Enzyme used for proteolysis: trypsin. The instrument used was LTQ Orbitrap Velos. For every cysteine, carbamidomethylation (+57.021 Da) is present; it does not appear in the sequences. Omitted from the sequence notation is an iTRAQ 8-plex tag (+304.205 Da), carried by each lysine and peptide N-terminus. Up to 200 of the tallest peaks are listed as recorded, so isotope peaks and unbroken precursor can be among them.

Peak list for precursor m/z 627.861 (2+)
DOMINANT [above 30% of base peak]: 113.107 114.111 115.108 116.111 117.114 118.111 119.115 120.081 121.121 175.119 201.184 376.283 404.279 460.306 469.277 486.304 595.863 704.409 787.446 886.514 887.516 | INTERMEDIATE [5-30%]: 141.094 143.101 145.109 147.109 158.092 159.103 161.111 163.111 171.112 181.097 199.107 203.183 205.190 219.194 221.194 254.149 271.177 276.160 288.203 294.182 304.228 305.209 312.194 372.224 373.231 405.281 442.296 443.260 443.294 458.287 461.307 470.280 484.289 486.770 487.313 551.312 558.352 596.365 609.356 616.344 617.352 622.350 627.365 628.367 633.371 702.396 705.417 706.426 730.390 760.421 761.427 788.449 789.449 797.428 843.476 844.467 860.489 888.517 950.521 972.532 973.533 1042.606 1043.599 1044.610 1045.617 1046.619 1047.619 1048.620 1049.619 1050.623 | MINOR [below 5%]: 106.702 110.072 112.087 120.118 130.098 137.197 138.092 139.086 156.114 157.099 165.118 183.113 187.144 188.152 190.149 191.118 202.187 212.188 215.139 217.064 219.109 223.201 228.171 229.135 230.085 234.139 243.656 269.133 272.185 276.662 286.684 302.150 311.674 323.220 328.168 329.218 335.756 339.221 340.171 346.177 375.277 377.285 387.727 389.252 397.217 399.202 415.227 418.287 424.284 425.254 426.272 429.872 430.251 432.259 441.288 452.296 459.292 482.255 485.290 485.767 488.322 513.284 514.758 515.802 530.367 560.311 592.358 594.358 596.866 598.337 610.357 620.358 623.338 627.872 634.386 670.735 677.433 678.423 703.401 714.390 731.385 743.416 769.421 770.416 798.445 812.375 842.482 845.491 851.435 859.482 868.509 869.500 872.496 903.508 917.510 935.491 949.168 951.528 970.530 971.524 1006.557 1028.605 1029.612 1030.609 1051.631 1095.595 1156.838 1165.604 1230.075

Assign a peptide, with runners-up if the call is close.
#1 VM[Oxidation]AFPTLR - confident

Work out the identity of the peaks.
114.111 -> reporter ion, 117.114 -> reporter ion, 113.107 -> reporter ion, 116.111 -> reporter ion, 121.121 -> reporter ion, 787.446 -> y7-CH4SO, 115.108 -> reporter ion, 118.111 -> reporter ion, 119.115 -> reporter ion, 175.119 -> y1, 469.277 -> y4-NH3, 486.304 -> y4, 404.279 -> b1, 376.283 -> a1, 704.409 -> y6, 595.863 -> p-CH4SO 2+, 788.449 -> y7-CH4SO M+1, 705.417 -> y6 M+1, 633.371 -> y5, 596.365 -> p-CH4SO 2+ M+1, 558.352 -> b3-CH4SO, 271.177 -> y2-NH3, 158.092 -> y1-NH3, 616.344 -> y5-NH3, 470.280 -> y4-NH3 M+1, 288.203 -> y2, 551.312 -> b2, 622.350 -> b3, 617.352 -> y5-NH3 M+1, 789.449 -> y7-CH4SO M+2, 405.281 -> b1 M+1, 372.224 -> y3-NH3, 294.182 -> int. PTL-H2O, 706.426 -> y6 M+2, 312.194 -> int. PTL, 769.421 -> b4, 377.285 -> a1 M+1, 596.866 -> p-CH4SO 2+ M+2, 112.087 -> imm(R-NH3), 243.656 -> y4 2+, 851.435 -> y7, 389.252 -> y3, 594.358 -> a3, 120.118 -> reporter ion, 346.177 -> int. FPT, 328.168 -> int. FPT-H2O

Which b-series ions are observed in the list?
b1, b2, b3 and b4.

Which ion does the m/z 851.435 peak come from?
The annotation at m/z 851.435 is y7, which stands for the last 7 residues (MAFPTLR), charge 1+.

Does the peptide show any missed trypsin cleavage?
Missed cleavages: none.